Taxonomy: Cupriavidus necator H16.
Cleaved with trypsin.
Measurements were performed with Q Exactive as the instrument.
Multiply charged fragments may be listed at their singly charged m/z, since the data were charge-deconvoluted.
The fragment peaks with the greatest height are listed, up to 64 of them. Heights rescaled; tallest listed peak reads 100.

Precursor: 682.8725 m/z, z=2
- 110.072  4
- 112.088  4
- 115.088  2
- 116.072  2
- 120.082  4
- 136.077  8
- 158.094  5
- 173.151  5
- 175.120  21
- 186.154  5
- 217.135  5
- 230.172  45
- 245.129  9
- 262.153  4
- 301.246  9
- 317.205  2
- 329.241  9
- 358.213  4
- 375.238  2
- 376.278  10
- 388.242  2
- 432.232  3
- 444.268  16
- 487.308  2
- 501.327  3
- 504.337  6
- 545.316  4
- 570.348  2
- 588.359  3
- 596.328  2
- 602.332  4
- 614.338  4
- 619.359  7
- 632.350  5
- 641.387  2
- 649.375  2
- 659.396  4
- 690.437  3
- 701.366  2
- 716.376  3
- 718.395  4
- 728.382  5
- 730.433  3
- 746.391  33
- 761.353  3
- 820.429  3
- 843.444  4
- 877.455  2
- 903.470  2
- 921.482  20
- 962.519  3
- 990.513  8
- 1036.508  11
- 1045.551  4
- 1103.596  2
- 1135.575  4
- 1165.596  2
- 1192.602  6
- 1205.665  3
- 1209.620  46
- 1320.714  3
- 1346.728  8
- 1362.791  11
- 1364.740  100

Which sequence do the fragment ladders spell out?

The neutral mass calculated from the precursor m/z 682.8725 and charge 2+ is 1363.730 Da.

The y ions, taken from the C-terminus, build up from water plus a proton (19.018):
y1 175.120: +156.102 = R
y2 262.153: +87.033 = S
y3 375.238: +113.085 = L/I
y5 619.359: +244.121 = a mass that would fit F + P, or L/I + M
y7 820.429: +201.070 = a mass that would fit N + S
y8 921.482: +101.053 = T
y9 1036.508: +115.026 = D
Taking the last y ion from MH+ leaves 328.23 = V with the terminal +229.16

The b series goes from the N-terminus, and its starting value is a proton (1.007):
b1 329.241: +328.234 = V with the terminal +229.16
b2 444.268: +115.027 = D
b3 545.316: +101.048 = T
b4 632.350: +87.034 = S
b5 746.391: +114.041 = N
b6 843.444: +97.053 = P
b7 990.513: +147.069 = F
b8 1103.596: +113.083 = L/I
End of the b ladder to MH+ - H2O: 243.13 = a mass that would fit R + S

The peptide assignment is [TMT6plex]-VDTSNPFISR, for which the calculated mass is 1363.730 Da. Telling L from I takes more than these masses.

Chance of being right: 99%
Assignments: [(112.088, "imm(R-NH3)"), (120.082, "imm(F)"), (158.094, "y1-NH3+"), (175.120, "y1+"), (230.172, "tag ion"), (245.129, "y2-NH3+"), (262.153, "y2+"), (301.246, "a1+"), (329.241, "b1+"), (358.213, "y3-NH3+"), (375.238, "y3+"), (444.268, "b2+"), (545.316, "b3+"), (602.332, "y5-NH3+"), (614.338, "b4-H2O+"), (619.359, "y5+"), (632.350, "b4+"), (716.376, "y6-NH3+"), (718.395, "a5+"), (728.382, "b5-H2O+"), (746.391, "b5+"), (820.429, "y7+"), (843.444, "b6+"), (903.470, "y8-H2O+"), (921.482, "y8+"), (962.519, "a7+"), (990.513, "b7+"), (1036.508, "y9+"), (1103.596, "b8+"), (1364.740, "p+")]